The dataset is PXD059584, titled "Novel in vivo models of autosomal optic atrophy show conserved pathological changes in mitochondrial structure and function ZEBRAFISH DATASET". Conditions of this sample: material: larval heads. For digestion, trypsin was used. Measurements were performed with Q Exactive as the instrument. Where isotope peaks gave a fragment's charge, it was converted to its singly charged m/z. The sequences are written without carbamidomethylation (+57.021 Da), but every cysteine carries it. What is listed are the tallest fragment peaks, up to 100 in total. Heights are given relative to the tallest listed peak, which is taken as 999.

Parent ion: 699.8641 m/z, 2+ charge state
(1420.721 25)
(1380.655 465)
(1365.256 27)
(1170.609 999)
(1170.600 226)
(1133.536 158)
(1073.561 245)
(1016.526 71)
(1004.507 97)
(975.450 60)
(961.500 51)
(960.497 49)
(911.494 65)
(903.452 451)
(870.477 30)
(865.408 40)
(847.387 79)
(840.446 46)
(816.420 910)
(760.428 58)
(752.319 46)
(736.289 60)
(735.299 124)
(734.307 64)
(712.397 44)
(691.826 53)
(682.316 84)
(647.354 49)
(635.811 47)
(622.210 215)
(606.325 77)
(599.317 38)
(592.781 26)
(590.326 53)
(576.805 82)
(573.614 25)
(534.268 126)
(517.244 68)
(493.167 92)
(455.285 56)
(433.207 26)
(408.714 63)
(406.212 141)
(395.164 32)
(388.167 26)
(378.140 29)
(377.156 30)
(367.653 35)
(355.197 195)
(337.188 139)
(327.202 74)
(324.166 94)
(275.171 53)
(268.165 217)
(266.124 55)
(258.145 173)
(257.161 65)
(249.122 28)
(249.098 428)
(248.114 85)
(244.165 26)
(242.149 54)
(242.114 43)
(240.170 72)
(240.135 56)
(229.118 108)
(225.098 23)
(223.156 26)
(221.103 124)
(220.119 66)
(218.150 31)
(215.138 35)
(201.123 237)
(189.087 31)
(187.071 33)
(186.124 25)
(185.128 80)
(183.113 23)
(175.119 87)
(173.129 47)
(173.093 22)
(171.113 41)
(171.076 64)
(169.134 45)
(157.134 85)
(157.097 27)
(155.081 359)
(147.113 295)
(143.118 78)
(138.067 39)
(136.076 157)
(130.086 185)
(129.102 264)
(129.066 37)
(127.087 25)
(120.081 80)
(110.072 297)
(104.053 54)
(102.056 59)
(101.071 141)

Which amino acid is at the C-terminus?
Arginine, R.

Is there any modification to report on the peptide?
Nope.

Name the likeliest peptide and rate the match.
#1 VEPGLSPETSQVR | high, 99%

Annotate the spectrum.
imm. Q = 101.071, imm. E = 102.056, y1 = 175.119, a2 = 201.123, b2 = 229.118, int GLS-H2O = 240.135, y2-NH3 = 257.161, int GLS = 258.145, int PGL = 268.165, int PGLS = 355.197, y7(2+) = 408.714, y11-H2O(2+) = 576.805, y5 = 590.326, y7 = 816.420, y8 = 903.452, y10 = 1073.561, y11 = 1170.609

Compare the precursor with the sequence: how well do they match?
Expected m/z 699.8648; deviation -1.0 ppm.

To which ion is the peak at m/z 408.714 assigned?
mz=408.714; ion=y7(2+); description=the last 7 residues (PETSQVR), charge 2+

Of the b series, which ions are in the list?
b2.

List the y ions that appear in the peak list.
y1, y5, y7, y8, y10 and y11.